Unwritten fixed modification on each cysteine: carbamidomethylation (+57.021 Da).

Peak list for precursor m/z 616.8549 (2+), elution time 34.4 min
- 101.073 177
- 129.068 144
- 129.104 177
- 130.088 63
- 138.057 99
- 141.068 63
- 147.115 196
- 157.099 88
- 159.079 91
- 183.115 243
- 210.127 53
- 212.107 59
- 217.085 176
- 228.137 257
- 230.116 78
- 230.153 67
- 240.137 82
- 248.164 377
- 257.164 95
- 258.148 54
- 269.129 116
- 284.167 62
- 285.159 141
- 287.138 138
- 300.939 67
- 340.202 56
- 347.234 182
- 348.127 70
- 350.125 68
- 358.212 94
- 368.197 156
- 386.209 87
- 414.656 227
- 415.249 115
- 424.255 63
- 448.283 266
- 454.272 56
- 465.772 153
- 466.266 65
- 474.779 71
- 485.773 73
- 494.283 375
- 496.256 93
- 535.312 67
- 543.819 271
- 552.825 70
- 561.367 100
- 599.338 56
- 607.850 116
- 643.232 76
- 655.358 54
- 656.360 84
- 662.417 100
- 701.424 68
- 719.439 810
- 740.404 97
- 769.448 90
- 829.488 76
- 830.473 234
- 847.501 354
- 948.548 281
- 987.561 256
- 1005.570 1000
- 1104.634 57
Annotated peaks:
| m/z | ion |
|---|---|
| 101.073 | a2 |
| 129.068 | b2 |
| 129.104 | y1-H2O |
| 130.088 | y1-NH3 |
| 141.068 | int. GT-H2O |
| 147.115 | y1 |
| 157.099 | int. VG |
| 159.079 | int. GT |
| 210.127 | b3-H2O |
| 212.107 | int. TQ-H2O |
| 228.137 | b3 |
| 230.116 | int. TQ |
| 230.153 | y2-H2O |
| 240.137 | int. VGT-H2O |
| 248.164 | y2 |
| 257.164 | a4 |
| 258.148 | int. VGT |
| 269.129 | int. GTQ-H2O |
| 285.159 | b4 |
| 287.138 | int. GTQ |
| 347.234 | y3 |
| 358.212 | a5 |
| 368.197 | b5-H2O |
| 386.209 | b5 |
| 415.249 | y8-H2O++ |
| 424.255 | y8++ |
| 448.283 | y4 |
| 465.772 | y9-H2O++ |
| 466.266 | y9-NH3++ |
| 474.779 | y9++ |
| 494.283 | y10-H2O++ |
| 496.256 | b6-H2O |
| 543.819 | y11-H2O++ |
| 552.825 | y11++ |
| 561.367 | y5 |
| 607.850 | precursor-H2O++ |
| 662.417 | y6 |
| 701.424 | y7-H2O |
| 719.439 | y7 |
| 829.488 | y8-H2O |
| 830.473 | y8-NH3 |
| 847.501 | y8 |
| 948.548 | y9 |
| 987.561 | y10-H2O |
| 1005.570 | y10 |
| 1104.634 | y11 |
ID: GAVGTQGTLTVTK, near certain, 99%
Mass error: +14.6 ppm | Intensity explained: 82% | Bond coverage: 11 of 12 | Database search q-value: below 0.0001 | Protein: 33 kDa chaperonin (hslO, A0A5F0MN35) | Taxon: Carnobacterium divergens

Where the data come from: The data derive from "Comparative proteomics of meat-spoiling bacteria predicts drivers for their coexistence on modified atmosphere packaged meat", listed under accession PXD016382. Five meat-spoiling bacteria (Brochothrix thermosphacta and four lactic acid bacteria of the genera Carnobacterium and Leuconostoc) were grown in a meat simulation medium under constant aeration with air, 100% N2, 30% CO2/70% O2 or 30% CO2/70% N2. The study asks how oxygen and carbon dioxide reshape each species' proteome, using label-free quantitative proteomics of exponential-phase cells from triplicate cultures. Recorded for this sample: material: bacterial cells; medium: meat simulation medium; time: exponential growth phase. Protein digestion was performed with trypsin. Instrument: Q Exactive HF-X (fragmentation by HCD).